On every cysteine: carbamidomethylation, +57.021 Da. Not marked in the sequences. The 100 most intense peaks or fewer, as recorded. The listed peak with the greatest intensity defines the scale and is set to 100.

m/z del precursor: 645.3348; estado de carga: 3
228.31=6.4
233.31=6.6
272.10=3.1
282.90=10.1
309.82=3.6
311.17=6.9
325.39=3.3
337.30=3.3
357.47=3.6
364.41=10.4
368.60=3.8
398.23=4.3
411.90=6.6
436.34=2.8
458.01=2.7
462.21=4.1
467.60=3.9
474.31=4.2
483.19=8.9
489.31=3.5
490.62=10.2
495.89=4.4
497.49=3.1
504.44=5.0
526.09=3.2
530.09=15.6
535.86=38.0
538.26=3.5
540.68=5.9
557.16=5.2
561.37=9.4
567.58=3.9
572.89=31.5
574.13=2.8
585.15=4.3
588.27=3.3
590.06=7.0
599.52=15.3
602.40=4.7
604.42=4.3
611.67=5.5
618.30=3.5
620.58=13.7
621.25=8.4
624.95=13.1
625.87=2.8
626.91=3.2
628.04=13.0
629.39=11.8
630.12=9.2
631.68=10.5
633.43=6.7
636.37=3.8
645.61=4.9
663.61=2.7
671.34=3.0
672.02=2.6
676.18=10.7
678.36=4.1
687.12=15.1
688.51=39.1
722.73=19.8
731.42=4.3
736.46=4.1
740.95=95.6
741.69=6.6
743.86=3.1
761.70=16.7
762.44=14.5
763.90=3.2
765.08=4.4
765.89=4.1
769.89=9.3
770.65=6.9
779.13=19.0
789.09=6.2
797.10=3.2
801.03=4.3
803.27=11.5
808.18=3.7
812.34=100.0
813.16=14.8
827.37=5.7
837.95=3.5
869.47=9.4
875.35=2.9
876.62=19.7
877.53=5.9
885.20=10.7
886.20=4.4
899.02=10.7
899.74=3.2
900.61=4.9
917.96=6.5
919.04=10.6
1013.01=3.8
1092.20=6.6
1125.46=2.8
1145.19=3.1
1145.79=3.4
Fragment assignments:
mz,ion
561.37,y5
676.18,y6
631.68,y11++
688.51,y12++
812.34,y14++
311.17,b2
572.89,b9++
630.12,b10++
722.73,b12++
869.47,b7-H2O
ID: YFTFLSKEEIDALTEK
Chance of being right: 0.99
Mass error: +5.4 ppm | Explained intensity: 26% | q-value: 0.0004 | Taxon: Trichococcus patagoniensis | Measured neutral mass: 1932.983 Da | Stretches of unproven order: Y1-F2, T3-F4, S6-E9, L13-K16

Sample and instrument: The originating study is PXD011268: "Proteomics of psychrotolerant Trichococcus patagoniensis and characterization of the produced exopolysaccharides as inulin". This one is from Trichococcus patagoniensis. Sample details: strain: DSM 18806T; material: cells; treatment: growth at 30 °C; extract: French press lysate, in-gel tryptic digest; fraction: gel slice c. Digestion: trypsin. Instrument used: LTQ Orbitrap. Fragmentation used: CID. MS2 resolution: low (0.5 m/z tolerance).